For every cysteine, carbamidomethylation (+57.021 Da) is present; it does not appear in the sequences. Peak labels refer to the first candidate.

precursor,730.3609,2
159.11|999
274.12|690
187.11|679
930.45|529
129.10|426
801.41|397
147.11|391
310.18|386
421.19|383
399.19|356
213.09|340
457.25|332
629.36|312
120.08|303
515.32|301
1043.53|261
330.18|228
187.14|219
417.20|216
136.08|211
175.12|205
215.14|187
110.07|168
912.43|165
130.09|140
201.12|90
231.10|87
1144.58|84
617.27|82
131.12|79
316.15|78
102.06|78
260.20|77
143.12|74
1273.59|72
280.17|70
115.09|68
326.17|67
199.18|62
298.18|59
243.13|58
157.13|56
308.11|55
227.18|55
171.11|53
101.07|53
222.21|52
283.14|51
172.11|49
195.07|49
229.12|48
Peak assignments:
| m/z | ion |
|---|---|
| 147.11 | y1 |
| 260.20 | y2 |
| 515.32 | y5 |
| 629.36 | y7 |
| 801.41 | y9 |
| 930.45 | y10 |
| 1043.53 | y11 |
| 1144.58 | y12 |
| 187.11 | b2 |
| 316.15 | b3 |
| 417.20 | b4 |
| 129.10 | y1-18 |
| 130.09 | y1-17 |
| 399.19 | b4-18 |
| 159.11 | a2 |
| 187.14 | int TI-28 |
| 201.12 | int VE-28 |
| 213.09 | int ET-18 |
| 215.14 | int TI |
| 229.12 | int VE |
| 231.10 | int ET |
| 243.13 | int IE |
| 102.06 | immonium E |
Assignment: SVETIEGDGGPGTIK [99%]
Formula: C61H102N16O25 | Monoisotopic mass: 1458.7202 Da | Matched intensity: 60% | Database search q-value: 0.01 | Stretches of unproven order: S1-V2, G7-D8, P11-T13

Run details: Species: Glycine max. Peptides were produced with trypsin as the protease. For these measurements the instrument was Q Exactive HF.